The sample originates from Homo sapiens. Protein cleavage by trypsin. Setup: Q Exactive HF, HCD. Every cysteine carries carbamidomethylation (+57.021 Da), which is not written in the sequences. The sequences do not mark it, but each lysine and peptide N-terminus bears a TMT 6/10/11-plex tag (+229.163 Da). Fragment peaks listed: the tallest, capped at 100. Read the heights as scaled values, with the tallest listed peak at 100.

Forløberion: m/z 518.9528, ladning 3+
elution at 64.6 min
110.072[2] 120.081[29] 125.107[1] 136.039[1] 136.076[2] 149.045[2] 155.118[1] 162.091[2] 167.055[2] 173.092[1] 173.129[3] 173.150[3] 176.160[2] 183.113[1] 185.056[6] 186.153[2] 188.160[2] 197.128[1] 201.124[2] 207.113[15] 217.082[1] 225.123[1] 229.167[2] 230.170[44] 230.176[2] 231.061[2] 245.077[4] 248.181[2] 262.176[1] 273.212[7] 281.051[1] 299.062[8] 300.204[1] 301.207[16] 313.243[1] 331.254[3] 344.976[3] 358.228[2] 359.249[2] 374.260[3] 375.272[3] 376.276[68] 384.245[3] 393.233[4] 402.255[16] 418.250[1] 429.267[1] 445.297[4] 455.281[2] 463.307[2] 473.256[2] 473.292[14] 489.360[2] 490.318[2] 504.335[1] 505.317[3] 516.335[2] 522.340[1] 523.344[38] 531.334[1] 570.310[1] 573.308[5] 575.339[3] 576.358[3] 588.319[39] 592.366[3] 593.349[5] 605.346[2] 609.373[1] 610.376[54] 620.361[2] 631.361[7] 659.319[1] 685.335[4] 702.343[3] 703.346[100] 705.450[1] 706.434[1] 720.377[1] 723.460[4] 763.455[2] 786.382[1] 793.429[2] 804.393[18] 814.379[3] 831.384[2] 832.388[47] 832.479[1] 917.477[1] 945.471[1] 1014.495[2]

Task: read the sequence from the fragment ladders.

The neutral mass is 1553.837 Da for the 3+ precursor at m/z 518.9528.

The y ladder begins at 19.018 (water plus a proton) and is read from the C-terminus:
y1 376.276: +357.258 = K(+229.16)
y2 523.344: +147.068 = F
y3 610.376: +87.032 = S
y4 723.460: +113.084 = L/I
What remains between the final y ion and the whole peptide (MH+)? 831.38 = a stretch of undetermined residues

Reading from the N-terminal end, the b series starts at a proton (1.007):
b1 301.207: +300.200 = A with the terminal +229.16
b2 402.255: +101.048 = T
b3 473.292: +71.037 = A
b4 588.319: +115.027 = D
b5 703.346: +115.027 = D
b6 832.388: +129.042 = E
b7 945.471: +113.083 = L/I
Delta (MH+ - H2O - last b): 591.36 = a stretch of undetermined residues

It matches ATADDELSFK, which is 1553.834 Da by calculation. Note that the steps do not separate L from I.

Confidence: high
Peak labels:
376.276,y1
523.344,y2
262.176,y2 2+
610.376,y3
723.460,y4
301.207,b1
402.255,b2
473.292,b3
588.319,b4
703.346,b5
832.388,b6
945.471,b7
359.249,y1-NH3
592.366,y3-H2O
593.349,y3-NH3
705.450,y4-H2O
706.434,y4-NH3
384.245,b2-H2O
455.281,b3-H2O
570.310,b4-H2O
685.335,b5-H2O
814.379,b6-H2O
1014.495,b8-H2O
273.212,a1
374.260,a2
445.297,a3
804.393,a6
917.477,a7
173.092,internal TA
173.129,internal LS-CO
183.113,internal LS-H2O
201.124,internal LS
217.082,internal DE-CO
231.061,internal DD
245.077,internal DE
120.081,F immonium
230.170,whole tag